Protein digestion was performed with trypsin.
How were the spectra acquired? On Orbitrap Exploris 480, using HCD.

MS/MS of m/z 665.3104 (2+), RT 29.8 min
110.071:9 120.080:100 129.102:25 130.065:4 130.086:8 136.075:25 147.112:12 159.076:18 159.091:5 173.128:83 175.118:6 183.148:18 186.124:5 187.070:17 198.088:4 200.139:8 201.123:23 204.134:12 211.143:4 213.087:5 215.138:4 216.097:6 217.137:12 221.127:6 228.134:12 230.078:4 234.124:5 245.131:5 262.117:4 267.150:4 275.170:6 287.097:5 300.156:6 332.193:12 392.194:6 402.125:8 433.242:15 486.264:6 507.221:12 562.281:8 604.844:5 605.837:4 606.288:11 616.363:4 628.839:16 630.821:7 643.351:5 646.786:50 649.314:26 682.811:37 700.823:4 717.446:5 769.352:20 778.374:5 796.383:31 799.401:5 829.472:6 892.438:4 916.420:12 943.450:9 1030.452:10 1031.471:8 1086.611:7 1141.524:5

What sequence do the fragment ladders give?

Precursor: m/z 665.3104; charge: 2+; neutral mass: 1328.606 Da.

Take water plus a proton (19.018) as the start and read the y series from the C-terminus:
y1 147.112: +128.094 = K
y3 392.194: +245.082 = possibly M + N (order not shown)
y4 507.221: +115.027 = D
y5 606.288: +99.067 = V
y6 769.352: +163.064 = Y
y7 916.420: +147.068 = F
y8 1030.452: +114.032 = N
Spacing between the final y ion and MH+: 299.16 = possibly L/I + W (order not shown)

b series | from N-terminus | start H+ (1.007):
b? 187.070: +186.063 = possibly W, or A + D, or E + G (order not shown)
b? 300.156: +113.086 = L/I

Sequence with mass gaps: [186.063 Da]LNFYVD[245.082 Da]K. L stands for leucine or isoleucine, which have the same mass.

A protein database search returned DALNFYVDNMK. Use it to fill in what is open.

186.063: DA, 186.064 by calculation
245.082: NM, 245.083 by calculation
Peptide mass: 1328.607 Da (calculated).

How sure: 99%
Fragment ions:
y1+: 147.11
y3+: 392.19
y4+: 507.22
y5+: 606.29
y6+: 769.35
y7+: 916.42
y8+: 1030.45
b2+: 187.07
b3+: 300.16
y1-H2O+: 129.10
y1-NH3+: 130.09
a2+: 159.08
imm. F: 120.08
imm. Y: 136.08